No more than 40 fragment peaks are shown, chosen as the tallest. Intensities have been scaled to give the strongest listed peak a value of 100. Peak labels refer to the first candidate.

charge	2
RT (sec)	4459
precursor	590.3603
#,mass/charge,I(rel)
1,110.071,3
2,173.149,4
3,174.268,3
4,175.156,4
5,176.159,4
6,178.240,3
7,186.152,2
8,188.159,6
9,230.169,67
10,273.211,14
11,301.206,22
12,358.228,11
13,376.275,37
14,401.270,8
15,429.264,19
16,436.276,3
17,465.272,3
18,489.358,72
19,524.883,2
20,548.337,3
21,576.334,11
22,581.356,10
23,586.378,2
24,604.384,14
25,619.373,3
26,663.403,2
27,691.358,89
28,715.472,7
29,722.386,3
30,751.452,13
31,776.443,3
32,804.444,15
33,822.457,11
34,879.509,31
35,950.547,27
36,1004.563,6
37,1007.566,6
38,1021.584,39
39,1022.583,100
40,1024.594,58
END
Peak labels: y(1) = 376.28; y(2) = 489.36; y(3) = 604.38; y(4) = 751.45; y(6) = 879.51; b(1) = 301.21; b(2) = 358.23; b(3) = 429.26; b(4) = 576.33; b(5) = 691.36; b(6) = 804.44; y(3)-H2O = 586.38; a(1) = 273.21; a(3) = 401.27; a(4) = 548.34; a(6) = 776.44; precursor-H2O²⁺ = 581.36; whole tag = 230.17
Assignment: [TMT6plex]-AGAFDLK[TMT6plex] (confidence 99%)
Mods: a TMT 6/10/11-plex tag on the N-terminus and a TMT 6/10/11-plex tag on K7 | Calculated mass: 1178.7065 Da | Error: -0.4 ppm | Matched intensity: 60% | Backbone bonds with an ion: 6 of 6 | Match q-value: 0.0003 | Protein match: Delta-aminolevulinic acid dehydratase (ALAD, A0ABI7XYL0) | Protein positions: 291-297 | Protein's organism: Felis catus | Precursor neutral mass: 1178.706 Da

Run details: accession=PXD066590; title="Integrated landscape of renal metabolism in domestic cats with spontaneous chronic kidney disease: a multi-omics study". Material from Felis catus was analysed. Sample conditions: material: kidney cortex. Digestion of the proteins employed trypsin. What were the spectra measured on? Orbitrap Fusion Lumos.